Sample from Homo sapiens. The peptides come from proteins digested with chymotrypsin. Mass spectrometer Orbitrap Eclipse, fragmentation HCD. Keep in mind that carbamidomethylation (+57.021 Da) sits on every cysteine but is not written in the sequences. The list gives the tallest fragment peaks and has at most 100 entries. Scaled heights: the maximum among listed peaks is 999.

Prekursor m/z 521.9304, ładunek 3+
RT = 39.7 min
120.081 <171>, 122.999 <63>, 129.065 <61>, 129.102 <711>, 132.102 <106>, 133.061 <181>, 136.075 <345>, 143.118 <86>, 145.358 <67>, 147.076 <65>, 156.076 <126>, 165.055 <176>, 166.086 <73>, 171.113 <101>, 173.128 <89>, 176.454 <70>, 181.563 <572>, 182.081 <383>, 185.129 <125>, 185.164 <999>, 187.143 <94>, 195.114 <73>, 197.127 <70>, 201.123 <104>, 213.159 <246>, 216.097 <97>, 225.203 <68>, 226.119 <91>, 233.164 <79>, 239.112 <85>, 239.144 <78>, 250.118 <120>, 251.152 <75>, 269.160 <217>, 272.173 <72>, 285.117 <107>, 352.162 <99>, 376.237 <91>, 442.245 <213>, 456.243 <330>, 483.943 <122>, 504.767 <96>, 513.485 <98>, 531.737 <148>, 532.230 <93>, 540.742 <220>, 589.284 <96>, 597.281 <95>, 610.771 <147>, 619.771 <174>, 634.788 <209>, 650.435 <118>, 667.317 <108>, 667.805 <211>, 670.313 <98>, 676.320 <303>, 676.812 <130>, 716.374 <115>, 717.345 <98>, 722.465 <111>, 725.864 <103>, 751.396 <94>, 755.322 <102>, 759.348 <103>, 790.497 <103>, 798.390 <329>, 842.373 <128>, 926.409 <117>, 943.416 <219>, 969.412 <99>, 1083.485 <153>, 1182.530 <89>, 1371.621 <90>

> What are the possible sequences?
#1 LVLGTHTSDEQNHL (0.99)

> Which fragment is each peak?
132.102: y1, 269.160: y2, 755.322: y6, 842.373: y7, 943.416: y8, 540.742: y9++, 619.771: y11++, 676.320: y12++, 725.864: y13++, 213.159: b2, 251.152: y2-H2O, 531.737: y9-H2O++, 532.230: y9-NH3++, 610.771: y11-H2O++, 667.317: y12-H2O++, 667.805: y12-NH3++, 717.345: y13-NH3++, 185.164: a2

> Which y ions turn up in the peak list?
y1, y2, y6, y7, y8, y9, y11, y12 and y13.